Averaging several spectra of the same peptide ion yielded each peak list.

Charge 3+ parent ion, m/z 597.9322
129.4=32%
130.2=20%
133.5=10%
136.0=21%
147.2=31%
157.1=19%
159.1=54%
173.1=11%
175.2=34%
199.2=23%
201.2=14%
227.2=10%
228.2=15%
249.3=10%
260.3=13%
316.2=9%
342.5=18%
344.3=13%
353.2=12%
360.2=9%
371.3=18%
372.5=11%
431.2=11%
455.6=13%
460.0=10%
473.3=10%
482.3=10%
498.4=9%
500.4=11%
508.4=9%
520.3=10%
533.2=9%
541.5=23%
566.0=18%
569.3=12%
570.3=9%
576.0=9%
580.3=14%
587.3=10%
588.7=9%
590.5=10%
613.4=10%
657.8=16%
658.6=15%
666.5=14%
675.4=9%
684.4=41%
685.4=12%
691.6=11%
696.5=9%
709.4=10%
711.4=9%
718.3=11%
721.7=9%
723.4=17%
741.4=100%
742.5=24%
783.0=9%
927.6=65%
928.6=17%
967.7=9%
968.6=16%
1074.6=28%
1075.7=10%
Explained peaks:
147.2 y1
159.1 immonium W
175.2 b2
228.2 b3-H2O
371.3 y3
482.3 y4-H2O
500.4 y4
569.3 y5-H2O or y15+++
587.3 y5
684.4 y6
685.4 y6 isotope
709.4 y12++
711.4 b13++
718.3 b7
723.4 y7-H2O
741.4 y7
742.5 y7 isotope
927.6 y8
928.6 y8 isotope
1074.6 y9
1075.7 y9 isotope
Interpretation: SSAEDDLFWGPSEHSK (near certain)
Molecular formula: C78H110N20O29; Share of listed intensity explained: 50%; Residues whose order the peaks leave open: A3-E4, D5-L7, H14-S15

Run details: Organism: Zea mays. For these spectra the fragmentation method was HCD. Expect fragment mass errors of up to 0.5 m/z.